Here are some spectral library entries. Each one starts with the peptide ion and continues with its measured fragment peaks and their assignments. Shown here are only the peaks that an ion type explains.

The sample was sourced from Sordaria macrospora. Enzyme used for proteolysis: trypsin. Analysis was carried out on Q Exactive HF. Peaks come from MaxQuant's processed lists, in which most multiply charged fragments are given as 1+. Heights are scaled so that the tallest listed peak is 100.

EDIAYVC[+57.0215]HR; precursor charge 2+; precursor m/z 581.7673
mz = 84.045 | relInt = 9 | assignment = Imm-E-H2O
mz = 86.097 | relInt = 100 | assignment = Imm-L/I
mz = 102.055 | relInt = 6 | assignment = a1
mz = 110.072 | relInt = 7 | assignment = Imm-H
mz = 136.076 | relInt = 11 | assignment = Imm-Y
mz = 175.120 | relInt = 23 | assignment = y1
mz = 245.077 | relInt = 30 | assignment = b2
mz = 340.152 | relInt = 7 | assignment = b3-H2O
mz = 472.209 | relInt = 10 | assignment = y3
mz = 571.272 | relInt = 18 | assignment = y4
mz = 734.340 | relInt = 26 | assignment = y5
mz = 805.374 | relInt = 12 | assignment = y6
Est. probability: 0.99

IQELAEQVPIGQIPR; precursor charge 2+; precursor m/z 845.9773
mz = 157.134 | relInt = 21 | assignment = int. LA-CO
mz = 175.120 | relInt = 19 | assignment = y1
mz = 185.129 | relInt = 22 | assignment = int. LA
mz = 197.128 | relInt = 3 | assignment = int. VP
mz = 201.088 | relInt = 9 | assignment = int. AE
mz = 225.124 | relInt = 11 | assignment = b2-NH3
mz = 228.133 | relInt = 3 | assignment = int. QV
mz = 242.151 | relInt = 33 | assignment = b2
mz = 258.109 | relInt = 16 | assignment = int. QE
mz = 272.172 | relInt = 27 | assignment = y2
mz = 314.173 | relInt = 6 | assignment = int. ELA
mz = 354.167 | relInt = 5 | assignment = b3-NH3
mz = 371.193 | relInt = 33 | assignment = b3
mz = 385.255 | relInt = 9 | assignment = y3
mz = 442.228 | relInt = 4 | assignment = int. QELA
mz = 496.280 | relInt = 3 | assignment = y4-NH3
mz = 513.315 | relInt = 5 | assignment = y4
mz = 570.335 | relInt = 3 | assignment = y5
mz = 780.475 | relInt = 100 | assignment = y7
mz = 879.557 | relInt = 20 | assignment = y8
mz = 1007.608 | relInt = 7 | assignment = y9
mz = 1136.636 | relInt = 16 | assignment = y10
mz = 1207.676 | relInt = 15 | assignment = y11
mz = 1449.792 | relInt = 3 | assignment = y13
Est. probability: 0.99

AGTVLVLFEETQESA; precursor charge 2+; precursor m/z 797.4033
mz = 120.081 | relInt = 26 | assignment = Imm-F
mz = 129.066 | relInt = 7 | assignment = b2
mz = 159.077 | relInt = 23 | assignment = y2-H2O
mz = 177.088 | relInt = 100 | assignment = y2
mz = 185.165 | relInt = 22 | assignment = int. VL-CO
mz = 199.073 | relInt = 19 | assignment = int. ES-H2O
mz = 212.103 | relInt = 64 | assignment = b3-H2O
mz = 213.160 | relInt = 45 | assignment = int. VL
mz = 217.082 | relInt = 7 | assignment = int. ES
mz = 230.114 | relInt = 73 | assignment = b3
mz = 233.165 | relInt = 10 | assignment = int. LF-CO
mz = 240.098 | relInt = 10 | assignment = int. QE-H2O
mz = 249.124 | relInt = 9 | assignment = int. FE-CO
mz = 258.109 | relInt = 35 | assignment = int. QE
mz = 261.161 | relInt = 13 | assignment = int. LF
mz = 277.118 | relInt = 29 | assignment = int. FE
mz = 288.120 | relInt = 16 | assignment = y3-H2O
mz = 301.188 | relInt = 12 | assignment = a4
mz = 311.172 | relInt = 67 | assignment = b4-H2O
mz = 312.230 | relInt = 12 | assignment = int. VLV
mz = 329.183 | relInt = 31 | assignment = b4
mz = 341.147 | relInt = 24 | assignment = int. ETQ-H2O
mz = 359.155 | relInt = 42 | assignment = int. ETQ
mz = 406.162 | relInt = 21 | assignment = int. FEE
mz = 414.272 | relInt = 26 | assignment = a5
mz = 416.177 | relInt = 18 | assignment = y4-H2O
mz = 424.256 | relInt = 76 | assignment = b5-H2O
mz = 442.266 | relInt = 54 | assignment = b5
mz = 488.200 | relInt = 10 | assignment = int. EETQ
mz = 507.209 | relInt = 8 | assignment = int. FEET
mz = 513.342 | relInt = 8 | assignment = a6
mz = 519.245 | relInt = 8 | assignment = int. LFEE
mz = 523.325 | relInt = 64 | assignment = b6-H2O
mz = 541.337 | relInt = 32 | assignment = b6
mz = 636.409 | relInt = 24 | assignment = b7-H2O
mz = 654.421 | relInt = 7 | assignment = b7
mz = 783.476 | relInt = 8 | assignment = b8-H2O
Est. probability: 0.99